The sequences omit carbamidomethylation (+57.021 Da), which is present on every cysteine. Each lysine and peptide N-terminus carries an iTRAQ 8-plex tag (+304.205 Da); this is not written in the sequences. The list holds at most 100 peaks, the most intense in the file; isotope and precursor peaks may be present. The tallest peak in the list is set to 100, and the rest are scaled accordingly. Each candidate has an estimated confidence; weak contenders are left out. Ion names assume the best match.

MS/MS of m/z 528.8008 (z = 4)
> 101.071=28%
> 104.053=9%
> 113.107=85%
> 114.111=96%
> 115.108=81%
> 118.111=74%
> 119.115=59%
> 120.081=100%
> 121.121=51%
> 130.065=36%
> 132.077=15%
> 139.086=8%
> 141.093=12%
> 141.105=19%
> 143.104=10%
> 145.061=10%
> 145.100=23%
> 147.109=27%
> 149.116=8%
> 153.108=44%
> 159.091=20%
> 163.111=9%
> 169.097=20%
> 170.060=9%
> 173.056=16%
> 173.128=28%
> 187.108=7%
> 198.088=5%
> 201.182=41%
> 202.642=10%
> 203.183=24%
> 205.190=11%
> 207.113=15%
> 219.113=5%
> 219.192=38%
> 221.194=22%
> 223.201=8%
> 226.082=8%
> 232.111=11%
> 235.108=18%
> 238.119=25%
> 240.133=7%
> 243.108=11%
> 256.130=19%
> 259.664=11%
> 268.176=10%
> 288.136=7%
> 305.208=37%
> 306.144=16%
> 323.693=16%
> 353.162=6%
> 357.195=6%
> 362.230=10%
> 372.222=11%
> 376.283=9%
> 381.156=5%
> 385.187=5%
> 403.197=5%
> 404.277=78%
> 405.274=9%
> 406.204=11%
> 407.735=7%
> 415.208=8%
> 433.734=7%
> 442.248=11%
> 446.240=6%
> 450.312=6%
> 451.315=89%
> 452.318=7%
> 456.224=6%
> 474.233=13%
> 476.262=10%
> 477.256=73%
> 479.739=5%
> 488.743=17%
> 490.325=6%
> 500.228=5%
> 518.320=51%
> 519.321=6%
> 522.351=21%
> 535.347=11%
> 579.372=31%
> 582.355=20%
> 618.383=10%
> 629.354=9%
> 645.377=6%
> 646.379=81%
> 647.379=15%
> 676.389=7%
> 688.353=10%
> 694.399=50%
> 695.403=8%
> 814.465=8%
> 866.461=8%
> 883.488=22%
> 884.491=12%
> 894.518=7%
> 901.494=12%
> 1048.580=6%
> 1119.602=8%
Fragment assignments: 101.071 is immonium Q | 113.107 is tag reporter | 114.111 is tag reporter | 115.108 is tag reporter | 118.111 is tag reporter | 119.115 is tag reporter | 121.121 is tag reporter | 305.208 is whole tag | 306.144 is int. ASF | 376.283 is a1 | 403.197 is int. PASF | 404.277 is b1 | 451.315 is y1 | 452.318 is y1 iso1 | 474.233 is int. PASFA | 490.325 is a2 | 518.320 is b2 | 519.321 is b2 iso1 | 522.351 is y2 | 579.372 is y3 | 618.383 is a3 | 629.354 is b3-NH3 | 646.379 is b3 | 647.379 is b3 iso1 | 676.389 is y4-H2O | 694.399 is y4 | 695.403 is y4 iso1 | 814.465 is b5 | 883.488 is b6-H2O | 884.491 is b6-H2O iso1 | 894.518 is y6 | 901.494 is b6 | 1119.602 is b8
Best candidate: VNQPASFAVSLN(deam)GAK
Est. probability: 99%
Modifications: deamidation on N12; Precursor mass error: -4.5 ppm; Bonds covered: 11 of 14; Measured neutral mass: 2111.174 Da; Residues whose order the peaks leave open: P4-A5, F7-A8, S10-L11

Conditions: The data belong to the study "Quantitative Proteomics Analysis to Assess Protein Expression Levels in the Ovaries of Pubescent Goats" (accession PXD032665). Organism(s): Capra hircus. Sample details: strain: Anhui white goat; material: ovary; itraq mix: prepubertal and pubertal ovaries. Digest: trypsin. Spectra were acquired on Q Exactive HF.